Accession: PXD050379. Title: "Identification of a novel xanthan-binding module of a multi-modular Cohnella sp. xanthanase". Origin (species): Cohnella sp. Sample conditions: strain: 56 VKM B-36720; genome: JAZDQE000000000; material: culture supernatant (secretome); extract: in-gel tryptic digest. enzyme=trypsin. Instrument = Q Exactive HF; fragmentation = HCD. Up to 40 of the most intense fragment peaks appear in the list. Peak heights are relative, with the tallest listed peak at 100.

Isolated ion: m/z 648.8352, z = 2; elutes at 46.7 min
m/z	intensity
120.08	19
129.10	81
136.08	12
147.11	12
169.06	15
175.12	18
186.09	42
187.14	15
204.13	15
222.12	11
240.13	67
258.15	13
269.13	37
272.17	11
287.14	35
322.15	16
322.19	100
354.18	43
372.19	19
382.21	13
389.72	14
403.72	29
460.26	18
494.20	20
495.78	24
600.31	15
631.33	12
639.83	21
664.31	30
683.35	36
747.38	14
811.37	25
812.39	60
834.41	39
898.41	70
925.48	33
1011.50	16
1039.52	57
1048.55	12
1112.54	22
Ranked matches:
- EKNIEFVDFR	0.99
Chemical formula: C59H89N15O18
Calculated mass: 1295.6510 Da
Source protein: Glutamine synthetase (glnA, A0ABT6TCY0)
Precursor neutral mass: 1295.656 Da
Stretches of unproven order: E1-K2, F6-D8
Peak identities:
mz,ion
175.12,y1
322.19,y2
683.35,y5
812.39,y6
925.48,y7
1039.52,y8
372.19,b3
240.13,b2-H2O
354.18,b3-H2O
639.83,parent-H2O^2
120.08,imm. F